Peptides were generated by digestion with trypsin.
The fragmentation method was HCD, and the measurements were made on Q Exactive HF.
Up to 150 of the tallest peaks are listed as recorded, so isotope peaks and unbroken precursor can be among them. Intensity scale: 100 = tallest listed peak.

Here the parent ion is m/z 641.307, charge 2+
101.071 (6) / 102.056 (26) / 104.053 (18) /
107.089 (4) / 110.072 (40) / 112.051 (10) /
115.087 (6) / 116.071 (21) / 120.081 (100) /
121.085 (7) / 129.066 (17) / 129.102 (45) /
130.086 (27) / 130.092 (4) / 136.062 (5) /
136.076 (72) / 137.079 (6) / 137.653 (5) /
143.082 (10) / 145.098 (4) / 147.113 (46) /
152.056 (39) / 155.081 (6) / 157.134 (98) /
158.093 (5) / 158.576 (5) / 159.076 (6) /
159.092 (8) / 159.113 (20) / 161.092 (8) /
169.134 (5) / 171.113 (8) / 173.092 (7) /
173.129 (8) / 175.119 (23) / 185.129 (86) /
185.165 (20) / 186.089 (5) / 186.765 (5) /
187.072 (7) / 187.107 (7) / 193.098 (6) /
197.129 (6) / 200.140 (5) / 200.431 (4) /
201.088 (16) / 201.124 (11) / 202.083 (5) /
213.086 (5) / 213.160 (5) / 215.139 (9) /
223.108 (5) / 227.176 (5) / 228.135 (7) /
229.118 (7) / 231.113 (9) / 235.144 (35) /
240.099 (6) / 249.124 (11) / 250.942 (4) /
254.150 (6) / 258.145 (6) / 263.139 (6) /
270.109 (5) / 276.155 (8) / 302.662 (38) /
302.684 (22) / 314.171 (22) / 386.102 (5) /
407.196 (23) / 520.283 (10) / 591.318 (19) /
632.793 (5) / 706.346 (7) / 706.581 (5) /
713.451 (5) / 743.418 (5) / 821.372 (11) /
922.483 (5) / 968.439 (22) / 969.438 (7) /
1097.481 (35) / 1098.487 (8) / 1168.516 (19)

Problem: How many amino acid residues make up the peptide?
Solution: Peptide length = 11 residues.

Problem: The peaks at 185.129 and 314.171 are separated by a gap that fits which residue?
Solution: Difference 129.042, in line with glutamate (E) (residue mass 129.043).

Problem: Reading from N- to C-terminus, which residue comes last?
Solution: Lysine, i.e. K.

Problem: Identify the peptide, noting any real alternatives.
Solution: IAEFDDALMEK (very strong, 99%)

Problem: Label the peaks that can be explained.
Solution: 102.056 [imm(E)]; 104.053 [imm(M)]; 120.081 [imm(F)]; 121.085 [imm(F) iso1]; 129.102 [y1-H2O]; 130.086 [y1-NH3]; 147.113 [y1]; 157.134 [a2]; 159.076 [DA-CO internal]; 173.092 [AE-CO internal]; 185.129 [b2]; 187.072 [DA internal]; 201.088 [AE internal]; 258.145 [y2-H2O]; 276.155 [y2]; 314.171 [b3]; 407.196 [y3]; 520.283 [y4]; 591.318 [y5]; 632.793 [prec-NH3²⁺]; 706.346 [y6]; 821.372 [y7]; 968.439 [y8]; 969.438 [y8 iso1]; 1097.481 [y9]; 1098.487 [y9 iso1]; 1168.516 [y10]

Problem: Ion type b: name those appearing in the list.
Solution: b2 and b3.